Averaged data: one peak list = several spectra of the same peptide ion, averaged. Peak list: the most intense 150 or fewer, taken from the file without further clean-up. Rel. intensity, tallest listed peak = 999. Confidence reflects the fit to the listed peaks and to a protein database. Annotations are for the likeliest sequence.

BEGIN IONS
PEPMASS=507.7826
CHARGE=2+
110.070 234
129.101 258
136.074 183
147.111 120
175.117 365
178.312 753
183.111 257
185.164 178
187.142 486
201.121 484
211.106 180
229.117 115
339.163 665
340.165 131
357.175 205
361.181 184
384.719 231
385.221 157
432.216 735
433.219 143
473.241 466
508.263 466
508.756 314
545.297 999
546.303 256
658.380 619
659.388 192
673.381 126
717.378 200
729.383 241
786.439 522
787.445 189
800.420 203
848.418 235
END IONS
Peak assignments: y1+ 175.117, a2+ 201.121, b2-H2O+ 211.106, b2+ 229.117, b3-H2O+ 339.163, b3-H2O+ isotope 340.165, b3+ 357.175, y3+ 361.181, y7-H2O++ 384.719, y7-H2O++ isotope 385.221, y4+ 432.216, y4+ isotope 433.219, y5+ 545.297, y5+ isotope 546.303, y6+ 658.380, y6+ isotope 659.388, y7+ 786.439, y7+ isotope 787.445
Sequences that fit:
* EVQIIAADR (almost certain, 99%)
Chemical formula: C43H75N13O15
Share of listed intensity explained: 57%
Cleavages seen: 6 of 8
From protein: Multifunctional conjugation protein TraI (traI, P14565)
Location: 462-470
Taxon: Escherichia coli
Residues the ladder does not order: E1-V2, A7-D8

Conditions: The specimen is from Escherichia coli. Fragmentation was done with HCD.